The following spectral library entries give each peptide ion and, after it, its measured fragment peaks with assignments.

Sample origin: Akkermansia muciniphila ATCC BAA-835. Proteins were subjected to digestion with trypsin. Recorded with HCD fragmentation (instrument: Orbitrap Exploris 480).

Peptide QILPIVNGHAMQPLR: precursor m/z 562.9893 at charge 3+
110.071/13.2[imm(H)] 129.066/6.6 158.100/5.7 175.119/8.9[y1] 183.149/34.5[LP-CO internal]
196.144/24.5 197.128/16.3 203.121/13.1 211.144/25.7[LP internal] 214.155/42.2[a2]
224.139/19.0[b2-H2O] 242.150/19.3[b2] 310.211/7.5[PIV internal] 337.223/15.6[b3-H2O] 355.233/5.4[b3]
385.255/18.4[y3] 426.728/9.3[y7^2] 444.911/32.2[y12^3] 455.237/8.2[y8^2] 512.260/19.7[y9^2]
513.314/12.5[y4] 547.360/5.7[b5-H2O] 553.285/9.0[y10-NH3^2] 556.983/28.2[parent-H2O^3] 618.336/24.4[y11^2]
644.353/26.7[y5] 658.350/13.7[y12-NH3^2] 666.863/100.0[y12^2] 673.357/6.7 714.898/5.5[y13-NH3^2]
715.391/41.9[y6] 723.405/29.6[y13^2] 760.416/5.3 817.489/7.5[b8-H2O] 852.451/13.6[y7]
909.473/20.5[y8] 961.010/6.1 1023.515/37.2[y9] 1122.582/24.3[y10] 1235.674/6.2[y11]
Confidence in the match: secure

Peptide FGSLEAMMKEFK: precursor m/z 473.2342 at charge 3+
103.054/1.9 104.053/4.1[imm(M)] 120.081/100.0[imm(F)] 129.102/6.9[y1-H2O] 130.086/2.3[y1-NH3]
147.113/5.7[y1] 173.128/11.6[SL-CO internal] 177.102/8.0[a2] 201.123/5.4[SL internal] 205.097/8.7[b2]
240.134/8.1[KE-H2O internal] 243.135/3.4[LE internal] 258.145/2.3[KE internal] 292.129/2.0[b3] 294.181/8.6[y2]
330.167/2.5[SLE internal] 387.190/2.1[GSLE internal] 405.214/3.3[b4] 416.222/2.0 423.223/3.8[y3]
442.721/4.0[y7^2] 458.309/2.8 498.238/6.4[b9^2] 507.244/5.8[y8^2] 551.320/6.4[y4]
563.787/6.1[y9^2] 591.262/2.6 607.302/6.8[y10^2] 626.806/6.0[y11-H2O^2] 635.812/16.3[y11^2]
682.360/10.9[y5] 702.294/2.0 720.306/2.8 813.400/11.2[y6] 867.375/2.0[b8]
884.438/21.1[y7] 977.439/3.2 995.466/2.8[b9] 1013.480/18.1[y8] 1126.558/2.2[y9]
Confidence in the match: secure